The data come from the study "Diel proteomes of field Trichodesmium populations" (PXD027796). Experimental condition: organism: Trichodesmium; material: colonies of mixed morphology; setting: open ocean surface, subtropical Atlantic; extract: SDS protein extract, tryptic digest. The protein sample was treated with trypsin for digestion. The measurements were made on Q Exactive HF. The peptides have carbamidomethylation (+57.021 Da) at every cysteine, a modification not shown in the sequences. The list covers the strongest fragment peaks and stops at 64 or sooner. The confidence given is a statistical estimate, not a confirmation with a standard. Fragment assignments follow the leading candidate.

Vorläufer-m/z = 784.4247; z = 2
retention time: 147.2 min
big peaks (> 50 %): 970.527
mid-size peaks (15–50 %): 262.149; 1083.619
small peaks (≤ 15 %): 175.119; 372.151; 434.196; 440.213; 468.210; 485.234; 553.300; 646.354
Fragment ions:
mz,ion
175.119,y_1
262.149,y_2
434.196,y_4
646.354,y_6
970.527,y_9
1083.619,y_10
485.234,b_5
468.210,b_5-NH3
372.151,internal-AGNE
Possible sequences:
1) LAGNELPNLIVGDSR - 90%
Precursor mass error: -1.1 ppm; Bonds covered: 6 of 14; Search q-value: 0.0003; Residues whose order the peaks leave open: L1-E5, P7-L9, I10-V11, G12-D13